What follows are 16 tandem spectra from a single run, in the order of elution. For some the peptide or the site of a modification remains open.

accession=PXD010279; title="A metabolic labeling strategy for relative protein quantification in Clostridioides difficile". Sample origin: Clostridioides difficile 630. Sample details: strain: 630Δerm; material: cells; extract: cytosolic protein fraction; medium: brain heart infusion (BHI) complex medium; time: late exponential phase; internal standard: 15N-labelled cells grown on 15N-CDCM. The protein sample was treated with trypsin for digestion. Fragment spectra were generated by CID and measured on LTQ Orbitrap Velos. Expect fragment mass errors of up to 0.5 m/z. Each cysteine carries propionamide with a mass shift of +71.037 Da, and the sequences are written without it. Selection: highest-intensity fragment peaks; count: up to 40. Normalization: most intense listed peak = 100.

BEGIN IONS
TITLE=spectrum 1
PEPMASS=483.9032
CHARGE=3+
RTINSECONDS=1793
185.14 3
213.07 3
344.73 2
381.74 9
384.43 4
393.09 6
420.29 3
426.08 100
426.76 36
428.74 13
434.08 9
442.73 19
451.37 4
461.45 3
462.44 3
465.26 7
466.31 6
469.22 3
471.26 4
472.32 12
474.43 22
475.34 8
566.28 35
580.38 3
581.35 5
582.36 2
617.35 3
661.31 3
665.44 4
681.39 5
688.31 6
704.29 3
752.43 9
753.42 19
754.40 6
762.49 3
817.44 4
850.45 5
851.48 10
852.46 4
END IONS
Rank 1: SEKNN[Deamidated]NPVGSGAFK
Confidence in the match: 35%
Alternatives: SEKN[Deamidated]NNPVGSGAFK, 30%; SEKNNN[Deamidated]PVGSGAFK, 30%
Fragment annotation under the best match: 344.73 [b6^2+]; 381.74 [y8^2+]; 434.08 [b8-H2O^2+ or b8-NH3^2+]; 442.73 [b8^2+]; 471.26 [b9^2+]; 566.28 [y6]; 617.35 [y12^2+]; 665.44 [y7]; 688.31 [b6]; 762.49 [y8]

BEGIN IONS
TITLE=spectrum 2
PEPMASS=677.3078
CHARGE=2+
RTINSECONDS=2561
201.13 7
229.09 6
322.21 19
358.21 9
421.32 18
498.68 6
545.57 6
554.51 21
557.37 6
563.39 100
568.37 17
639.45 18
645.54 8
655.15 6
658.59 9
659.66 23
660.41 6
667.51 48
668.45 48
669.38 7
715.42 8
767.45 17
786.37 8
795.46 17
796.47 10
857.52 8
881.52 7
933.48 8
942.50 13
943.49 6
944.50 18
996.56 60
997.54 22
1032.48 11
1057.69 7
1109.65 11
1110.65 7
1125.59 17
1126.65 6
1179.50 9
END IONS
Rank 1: DIEN[Deamidated]NQAM[Oxidation]VFR
Confidence in the match: 90%
Alternatives: DIENN[Deamidated]QAM[Oxidation]VFR, 5%
Fragment annotation under the best match: 201.13 [a2]; 229.09 [b2]; 322.21 [y2]; 358.21 [b3]; 421.32 [y3]; 498.68 [y8^2+]; 554.51 [y9-H2O^2+]; 563.39 [y9^2+]; 568.37 [y4]; 639.45 [y5]; 715.42 [b6]; 767.45 [y6]; 786.37 [b7]; 881.52 [y7]; 933.48 [b8]; 996.56 [y8]; 997.54 [y8 M+1]; 1032.48 [b9]; 1125.59 [y9]; 1126.65 [y9 M+1]; 1179.50 [b10]

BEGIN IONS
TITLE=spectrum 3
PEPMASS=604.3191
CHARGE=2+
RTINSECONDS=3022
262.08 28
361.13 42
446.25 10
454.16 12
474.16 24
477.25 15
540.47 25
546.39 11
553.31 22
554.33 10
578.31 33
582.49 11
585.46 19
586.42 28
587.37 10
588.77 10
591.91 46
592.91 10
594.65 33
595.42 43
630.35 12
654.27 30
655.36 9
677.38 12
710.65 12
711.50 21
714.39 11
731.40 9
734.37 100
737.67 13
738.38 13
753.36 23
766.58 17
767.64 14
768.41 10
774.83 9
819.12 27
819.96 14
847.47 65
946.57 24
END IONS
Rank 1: FNVIGVTGTN[Deamidated]GK
Confidence in the match: 90%
Fragment annotation: 262.08 [b2]; 361.13 [b3]; 446.25 [a4]; 474.16 [b4 or y10^2+]; 477.25 [y5]; 578.31 [y6]; 595.42 [precursor-H2O^2+]; 630.35 [b6]; 677.38 [y7]; 714.39 [b7-NH3]; 731.40 [b7]; 734.37 [y8]; 847.47 [y9]; 946.57 [y10]

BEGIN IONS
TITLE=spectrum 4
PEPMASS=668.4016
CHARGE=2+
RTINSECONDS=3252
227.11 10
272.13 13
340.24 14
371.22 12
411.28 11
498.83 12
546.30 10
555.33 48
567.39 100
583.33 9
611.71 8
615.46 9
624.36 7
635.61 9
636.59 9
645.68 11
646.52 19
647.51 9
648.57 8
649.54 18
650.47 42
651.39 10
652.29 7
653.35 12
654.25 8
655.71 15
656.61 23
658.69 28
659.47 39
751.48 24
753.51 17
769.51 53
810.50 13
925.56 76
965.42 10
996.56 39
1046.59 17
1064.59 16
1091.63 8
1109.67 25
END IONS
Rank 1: IILAN[Deamidated]GSVPVVPR
Confidence in the match: 99%
Fragment annotation: 227.11 [b2]; 272.13 [y2]; 340.24 [b3]; 371.22 [y3]; 411.28 [b4]; 498.83 [y10^2+]; 546.30 [y11-H2O^2+]; 555.33 [y11^2+]; 567.39 [y5]; 583.33 [b6]; 611.71 [y12^2+]; 653.35 [b7-NH3]; 659.47 [precursor-H2O^2+]; 751.48 [b8-H2O]; 753.51 [y7]; 769.51 [b8]; 810.50 [y8]; 925.56 [y9]; 996.56 [y10]; 1046.59 [b11-H2O]; 1064.59 [b11]; 1091.63 [y11-H2O]; 1109.67 [y11]

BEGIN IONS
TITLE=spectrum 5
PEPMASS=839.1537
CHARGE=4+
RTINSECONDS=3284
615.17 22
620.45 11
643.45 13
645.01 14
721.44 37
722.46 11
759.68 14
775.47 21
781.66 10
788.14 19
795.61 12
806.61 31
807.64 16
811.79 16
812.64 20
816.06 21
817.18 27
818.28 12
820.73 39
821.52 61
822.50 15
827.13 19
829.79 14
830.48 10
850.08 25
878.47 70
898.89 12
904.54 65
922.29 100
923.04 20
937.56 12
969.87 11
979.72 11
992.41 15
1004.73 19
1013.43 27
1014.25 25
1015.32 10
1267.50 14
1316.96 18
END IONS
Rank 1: ITDVDVYSVEM[Oxidation]QNPDITKPAGAGDVPEANYK isolated at M+1
Confidence in the match: 85%
Alternatives: another sequence or form, 15%
Fragment annotation: 643.45 [b6]; 645.01 [y13^2+]; 721.44 [y6]; 722.46 [y6 M+1]; 759.68 [y15^2+]; 806.61 [b7]; 807.64 [b7 M+1]; 816.06 [y16^2+]; 820.73 [y7]; 850.08 [y24^3+]; 904.54 [y25^3+]; 922.29 [y18^2+]; 992.41 [y9 or b9]; 1267.50 [b24^2+]; 1316.96 [b25^2+]

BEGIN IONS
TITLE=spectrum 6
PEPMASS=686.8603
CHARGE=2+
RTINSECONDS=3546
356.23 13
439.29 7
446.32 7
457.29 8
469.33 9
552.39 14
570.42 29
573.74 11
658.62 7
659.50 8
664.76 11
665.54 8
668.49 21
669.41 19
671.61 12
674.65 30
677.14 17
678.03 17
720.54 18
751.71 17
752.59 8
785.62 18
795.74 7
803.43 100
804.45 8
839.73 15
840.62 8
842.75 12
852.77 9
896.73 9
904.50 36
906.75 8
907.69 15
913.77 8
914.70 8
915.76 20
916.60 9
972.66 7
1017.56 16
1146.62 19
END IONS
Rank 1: IIEITPN[Deamidated]GIMDR
Confidence in the match: 80%
Alternatives: another sequence or form, 20%
Fragment annotation: 356.23 [b3]; 469.33 [b4]; 552.39 [b5-H2O]; 570.42 [b5]; 573.74 [y10^2+]; 678.03 [precursor-H2O^2+]; 803.43 [y7]; 804.45 [y7 M+1]; 904.50 [y8]; 1017.56 [y9]; 1146.62 [y10]

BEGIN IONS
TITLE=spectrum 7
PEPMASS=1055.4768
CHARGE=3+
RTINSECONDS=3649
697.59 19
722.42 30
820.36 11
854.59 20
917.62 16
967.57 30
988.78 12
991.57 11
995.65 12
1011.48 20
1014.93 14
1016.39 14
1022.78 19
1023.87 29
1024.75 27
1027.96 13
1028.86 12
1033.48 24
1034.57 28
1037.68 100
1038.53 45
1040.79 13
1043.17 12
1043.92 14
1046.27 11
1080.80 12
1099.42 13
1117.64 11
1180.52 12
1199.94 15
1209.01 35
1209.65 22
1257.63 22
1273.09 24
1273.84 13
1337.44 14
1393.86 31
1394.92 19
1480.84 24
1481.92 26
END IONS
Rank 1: VNNYEQGPNTGGM[Oxidation]GTFSPSEIYTEELANK isolated at M+1
Confidence in the match: 40%
Alternatives: VNNYEQGPN[Deamidated]TGGM[Oxidation]GTFSPSEIYTEELANK, 40%; another sequence or form, 20%
Fragment annotation under the best match: 697.59 [y12^2+]; 967.57 [y8]; 995.65 [y18^2+]; 1016.39 [b9]; 1033.48 [b20-H2O^2+]; 1080.80 [y9]; 1099.42 [b21^2+ or b10-H2O]; 1117.64 [b10]; 1180.52 [b22^2+ or y22^2+]; 1209.01 [y23^2+]; 1209.65 [y10]; 1337.44 [y25^2+]; 1393.86 [y12]; 1394.92 [y12 M+1]; 1480.84 [y13]; 1481.92 [y13 M+1]

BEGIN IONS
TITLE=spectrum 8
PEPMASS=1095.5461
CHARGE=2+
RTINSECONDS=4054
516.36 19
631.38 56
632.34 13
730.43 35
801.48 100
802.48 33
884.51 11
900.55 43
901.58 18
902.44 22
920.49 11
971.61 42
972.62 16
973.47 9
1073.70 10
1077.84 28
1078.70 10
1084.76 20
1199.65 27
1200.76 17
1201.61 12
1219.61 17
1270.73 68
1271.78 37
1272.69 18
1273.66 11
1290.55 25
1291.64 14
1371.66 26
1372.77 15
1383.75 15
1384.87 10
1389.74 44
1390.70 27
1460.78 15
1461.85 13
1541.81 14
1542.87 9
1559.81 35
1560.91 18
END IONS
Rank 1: SGETEDSTIADLAVAVN[Deamidated]AGQIK
Confidence in the match: 80%
Alternatives: SGETEDSTIADLAVAVNAGQ[Deamidated]IK, 5%
Fragment annotation under the best match: 516.36 [y5]; 631.38 [y6]; 632.34 [y6 M+1]; 730.43 [y7]; 801.48 [y8]; 802.48 [y8 M+1]; 900.55 [y9]; 901.58 [y9 M+1]; 902.44 [b9-H2O]; 920.49 [b9]; 971.61 [y10]; 972.62 [y10 M+1]; 1084.76 [y11]; 1199.65 [y12]; 1200.76 [y12 M+1]; 1219.61 [b12]; 1270.73 [y13]; 1271.78 [y13 M+1]; 1290.55 [b13]; 1291.64 [b13 M+1]; 1371.66 [b14-H2O]; 1372.77 [b14-H2O M+1]; 1383.75 [y14]; 1384.87 [y14 M+1]; 1389.74 [b14]; 1390.70 [b14 M+1]; 1460.78 [b15]; 1461.85 [b15 M+1]; 1541.81 [b16-H2O]; 1542.87 [b16-H2O M+1]; 1559.81 [b16]; 1560.91 [b16 M+1]

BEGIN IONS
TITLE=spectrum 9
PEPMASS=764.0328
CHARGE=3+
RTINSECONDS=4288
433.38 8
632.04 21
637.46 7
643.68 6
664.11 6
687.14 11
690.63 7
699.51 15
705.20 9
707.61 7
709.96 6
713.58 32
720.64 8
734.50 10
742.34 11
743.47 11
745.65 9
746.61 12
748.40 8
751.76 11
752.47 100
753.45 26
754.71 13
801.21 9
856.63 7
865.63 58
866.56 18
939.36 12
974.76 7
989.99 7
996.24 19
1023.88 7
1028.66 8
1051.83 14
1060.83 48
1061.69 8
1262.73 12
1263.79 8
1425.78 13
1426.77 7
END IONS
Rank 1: AVENFEDLSKEYIN[Deamidated]GYIER
Confidence in the match: 98%
Fragment annotation: 433.38 [y7^2+]; 632.04 [b11^2+]; 637.46 [y5]; 643.68 [y10^2+]; 687.14 [y11^2+]; 690.63 [b6]; 707.61 [y17^3+]; 713.58 [b12^2+]; 734.50 [y6-H2O or y12-H2O^2+]; 743.47 [y12^2+]; 752.47 [y6]; 753.45 [y6 M+1]; 801.21 [y13^2+]; 865.63 [y7 or y14^2+]; 939.36 [y15^2+]; 996.24 [y16^2+]; 1028.66 [y8]; 1051.83 [y17-H2O^2+]; 1060.83 [y17^2+]; 1262.73 [b11]; 1263.79 [b11 M+1]; 1425.78 [b12]; 1426.77 [b12 M+1]

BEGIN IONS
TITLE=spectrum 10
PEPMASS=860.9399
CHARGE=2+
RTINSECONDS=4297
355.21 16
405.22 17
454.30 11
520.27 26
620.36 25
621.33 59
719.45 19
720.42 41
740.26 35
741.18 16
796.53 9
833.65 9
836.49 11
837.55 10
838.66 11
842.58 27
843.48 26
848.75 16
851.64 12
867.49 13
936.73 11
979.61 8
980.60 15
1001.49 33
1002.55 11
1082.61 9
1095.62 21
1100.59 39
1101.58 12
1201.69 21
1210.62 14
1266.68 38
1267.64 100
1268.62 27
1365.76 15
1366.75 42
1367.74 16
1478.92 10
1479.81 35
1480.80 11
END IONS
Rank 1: LQLVGDDLFVTN[Deamidated]TER
Confidence in the match: 98%
Fragment annotation: 355.21 [b3]; 405.22 [y3]; 454.30 [b4]; 520.27 [y4]; 621.33 [y5]; 720.42 [y6]; 740.26 [y13^2+]; 836.49 [b8-H2O]; 867.49 [y7]; 980.60 [y8]; 1001.49 [b9]; 1002.55 [b9 M+1]; 1082.61 [b10-H2O]; 1095.62 [y9]; 1100.59 [b10]; 1101.58 [b10 M+1]; 1201.69 [b11]; 1210.62 [y10]; 1267.64 [y11]; 1268.62 [y11 M+1]; 1366.75 [y12]; 1367.74 [y12 M+1]; 1479.81 [y13]; 1480.80 [y13 M+1]

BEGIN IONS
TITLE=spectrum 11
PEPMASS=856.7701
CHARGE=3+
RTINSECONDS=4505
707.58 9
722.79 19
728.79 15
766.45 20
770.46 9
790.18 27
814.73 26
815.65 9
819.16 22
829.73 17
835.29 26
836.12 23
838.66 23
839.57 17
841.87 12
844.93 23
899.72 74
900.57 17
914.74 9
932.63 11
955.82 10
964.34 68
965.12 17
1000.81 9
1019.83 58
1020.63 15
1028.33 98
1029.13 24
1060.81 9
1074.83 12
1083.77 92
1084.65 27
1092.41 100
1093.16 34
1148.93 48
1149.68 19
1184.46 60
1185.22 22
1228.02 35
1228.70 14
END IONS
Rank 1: ISALQQEGIEELQDKIESM[Oxidation]VYK isolated at M+1
Confidence in the match: 80%
Alternatives: ISALQQEGIEELQ[Deamidated]DKIESM[Oxidation]VYK, 5%
Fragment annotation under the best match: 770.46 [b7]; 814.73 [y13^2+]; 841.87 [b15^2+]; 899.72 [y15^2+]; 964.34 [y16^2+]; 1028.33 [y17^2+]; 1092.41 [y18^2+]; 1148.93 [y19^2+]; 1184.46 [y20^2+]; 1228.02 [y21^2+]

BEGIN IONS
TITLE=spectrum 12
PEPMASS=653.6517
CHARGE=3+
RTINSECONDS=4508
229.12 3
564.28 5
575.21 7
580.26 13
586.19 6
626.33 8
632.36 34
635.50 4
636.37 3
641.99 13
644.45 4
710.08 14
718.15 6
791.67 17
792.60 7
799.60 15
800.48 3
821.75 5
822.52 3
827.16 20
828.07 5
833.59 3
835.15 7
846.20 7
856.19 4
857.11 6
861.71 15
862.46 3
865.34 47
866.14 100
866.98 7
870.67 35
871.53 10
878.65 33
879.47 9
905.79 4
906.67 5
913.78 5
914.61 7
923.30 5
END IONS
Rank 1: MASAYNM[Oxidation]EVEKIEASLR isolated at M+1
Confidence in the match: 50%
Alternatives: M[Oxidation]ASAYNMEVEKIEASLR isolated at M+1, 45%
Fragment annotation under the best match: 575.21 [y5]; 718.15 [y12^2+]; 799.60 [y13^2+]; 827.16 [b15-H2O^2+]; 835.15 [y14^2+]; 878.65 [y15^2+]

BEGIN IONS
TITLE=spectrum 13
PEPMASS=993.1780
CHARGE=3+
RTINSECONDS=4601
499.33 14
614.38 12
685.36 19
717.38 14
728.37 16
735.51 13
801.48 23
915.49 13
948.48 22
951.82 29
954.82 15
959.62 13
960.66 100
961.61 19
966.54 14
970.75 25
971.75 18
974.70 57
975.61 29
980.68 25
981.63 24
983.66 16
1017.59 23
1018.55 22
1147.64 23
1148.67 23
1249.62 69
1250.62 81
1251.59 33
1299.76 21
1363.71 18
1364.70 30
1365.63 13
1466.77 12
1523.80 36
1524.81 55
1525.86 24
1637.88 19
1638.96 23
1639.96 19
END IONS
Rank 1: IHTSTSTVAVLPEVEDVEVEINPNDLR isolated at M+1
Confidence in the match: 60%
Alternatives: another sequence or form, 40%
Fragment annotation: 499.33 [b10^2+ or y4-H2O]; 614.38 [y5]; 728.37 [y6 or b7]; 954.82 [b18^2+]; 1363.71 [y25^2+]

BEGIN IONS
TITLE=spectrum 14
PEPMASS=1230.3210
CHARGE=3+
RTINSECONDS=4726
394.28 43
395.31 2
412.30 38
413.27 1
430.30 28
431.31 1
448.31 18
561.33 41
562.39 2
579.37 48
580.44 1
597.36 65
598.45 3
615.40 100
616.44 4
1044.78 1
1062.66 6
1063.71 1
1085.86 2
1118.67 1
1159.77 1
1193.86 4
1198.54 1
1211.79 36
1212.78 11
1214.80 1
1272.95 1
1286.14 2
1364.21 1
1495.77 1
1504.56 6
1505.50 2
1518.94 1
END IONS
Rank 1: SAYSSGKPAIGVGAGNTPAIIDDSADIKTAVNSILVSK isolated at M+1
Confidence in the match: 55%
Alternatives: another sequence or form, 45%
Fragment annotation: 430.30 [y8^2+]; 1085.86 [y21^2+]; 1504.56 [y31^2+]

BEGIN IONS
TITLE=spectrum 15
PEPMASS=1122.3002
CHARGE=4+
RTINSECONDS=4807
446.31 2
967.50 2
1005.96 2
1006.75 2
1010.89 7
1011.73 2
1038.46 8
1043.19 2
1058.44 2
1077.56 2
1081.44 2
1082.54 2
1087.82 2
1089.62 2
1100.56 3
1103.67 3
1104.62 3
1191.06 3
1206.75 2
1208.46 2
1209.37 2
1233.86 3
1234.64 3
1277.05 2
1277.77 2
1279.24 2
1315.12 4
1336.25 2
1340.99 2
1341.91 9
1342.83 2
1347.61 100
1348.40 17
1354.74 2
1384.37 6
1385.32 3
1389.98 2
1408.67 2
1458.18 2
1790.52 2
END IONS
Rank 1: IGFQPN[Deamidated]EESVQEIIELNKLEYIDLEGMFTHFATADEVSK isolated at M+1
Confidence in the match: 30%
Alternatives: IGFQPNEESVQEIIELN[Deamidated]KLEYIDLEGMFTHFATADEVSK isolated at M+1, 30%; IGFQPNEESVQEIIELNKLEYIDLEGMFTHFATADEVSK isolated at M+2, 20%; IGFQPNEESVQ[Deamidated]EIIELNKLEYIDLEGMFTHFATADEVSK isolated at M+1, 5%
Fragment annotation under the best match: 967.50 [y9]; 1043.19 [y27^3+]; 1087.82 [y19^2+]; 1104.62 [y10]; 1233.86 [y32^3+]; 1315.12 [y34^3+]; 1347.61 [y35^3+]; 1458.18 [y38^3+]

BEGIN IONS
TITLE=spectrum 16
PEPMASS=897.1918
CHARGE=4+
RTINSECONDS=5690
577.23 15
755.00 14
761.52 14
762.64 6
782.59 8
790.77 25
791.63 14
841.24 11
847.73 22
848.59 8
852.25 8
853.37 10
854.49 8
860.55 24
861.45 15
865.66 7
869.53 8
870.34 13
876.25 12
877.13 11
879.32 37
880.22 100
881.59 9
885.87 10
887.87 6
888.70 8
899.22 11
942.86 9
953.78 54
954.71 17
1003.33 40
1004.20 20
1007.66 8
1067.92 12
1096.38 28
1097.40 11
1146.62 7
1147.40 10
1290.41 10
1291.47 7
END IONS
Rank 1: VKDGDFVVFN[Deamidated]GDTGEVIVNPDEETINKYTELK
Confidence in the match: 50%
Alternatives: VKDGDFVVFNGDTGEVIVN[Deamidated]PDEETINKYTELK, 10%; VKDGDFVVFNGDTGEVIVNPDEETIN[Deamidated]KYTELK, 5%; another sequence or form, 35%
Fragment annotation under the best match: 761.52 [b7]; 762.64 [b7 M+1]; 841.24 [b16^2+]; 847.73 [y14^2+]; 860.55 [b8 or y23^3+]; 953.78 [y16^2+]; 1003.33 [y17^2+]; 1007.66 [b9]; 1067.92 [y18^2+]; 1096.38 [y19^2+]; 1146.62 [y20^2+]; 1147.40 [b31^3+]; 1290.41 [y23^2+]